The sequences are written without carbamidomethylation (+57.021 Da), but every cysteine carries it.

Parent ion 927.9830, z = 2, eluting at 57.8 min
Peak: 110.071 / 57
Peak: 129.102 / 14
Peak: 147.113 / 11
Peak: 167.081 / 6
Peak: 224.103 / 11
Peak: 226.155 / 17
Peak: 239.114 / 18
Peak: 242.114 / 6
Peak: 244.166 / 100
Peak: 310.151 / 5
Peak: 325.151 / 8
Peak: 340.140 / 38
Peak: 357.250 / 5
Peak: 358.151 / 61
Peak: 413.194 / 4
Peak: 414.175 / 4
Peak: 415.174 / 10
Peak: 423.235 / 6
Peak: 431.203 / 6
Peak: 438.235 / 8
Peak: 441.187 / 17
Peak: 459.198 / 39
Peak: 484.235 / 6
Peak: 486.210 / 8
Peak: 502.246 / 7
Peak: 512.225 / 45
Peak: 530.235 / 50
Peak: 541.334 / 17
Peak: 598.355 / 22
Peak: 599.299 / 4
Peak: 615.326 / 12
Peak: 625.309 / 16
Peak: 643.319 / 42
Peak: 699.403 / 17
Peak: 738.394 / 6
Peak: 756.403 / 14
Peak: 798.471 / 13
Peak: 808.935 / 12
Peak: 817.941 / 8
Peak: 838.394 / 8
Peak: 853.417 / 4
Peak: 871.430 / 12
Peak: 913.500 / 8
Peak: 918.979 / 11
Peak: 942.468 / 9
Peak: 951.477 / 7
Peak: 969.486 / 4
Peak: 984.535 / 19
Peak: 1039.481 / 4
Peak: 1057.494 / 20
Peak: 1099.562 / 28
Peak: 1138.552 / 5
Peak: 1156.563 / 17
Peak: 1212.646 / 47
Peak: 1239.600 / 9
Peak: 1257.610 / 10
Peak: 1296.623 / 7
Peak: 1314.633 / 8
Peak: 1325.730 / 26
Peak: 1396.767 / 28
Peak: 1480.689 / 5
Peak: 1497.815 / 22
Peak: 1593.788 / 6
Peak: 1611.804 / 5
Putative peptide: GYHTAILDADVTGPSIPK
Estimated probability: 0.99
Close rivals: none
Chemical formula: C83H131N21O27
Precursor mass error: -0.5 ppm
Matched intensity: 92%
Neutral mass: 1853.951 Da
Fragment matches:
mz,ion
147.11,y1
244.17,y2
357.25,y3
541.33,y5
598.36,y6
699.40,y7
798.47,y8
913.50,y9
984.54,y10
1099.56,y11
1212.65,y12
1325.73,y13
1396.77,y14
1497.82,y15
817.94,y16++
358.15,b3
459.20,b4
530.24,b5
643.32,b6
756.40,b7
871.43,b8
942.47,b9
1057.49,b10
1156.56,b11
1257.61,b12
1314.63,b13
1611.80,b16
129.10,y1-H2O
226.16,y2-H2O
808.94,y16-H2O++
340.14,b3-H2O
441.19,b4-H2O
512.23,b5-H2O
625.31,b6-H2O
738.39,b7-H2O
853.42,b8-H2O
1039.48,b10-H2O
1138.55,b11-H2O
1239.60,b12-H2O
1296.62,b13-H2O
1593.79,b16-H2O
431.20,a4
615.33,a6
918.98,prec-H2O++
224.10,internal GPS-H2O
239.11,internal HT
242.11,internal GPS
310.15,internal HTA
423.24,internal HTAI
110.07,imm(H)

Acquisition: Digestion was done with trypsin. Mass spectrometer Orbitrap Exploris 480, fragmentation HCD.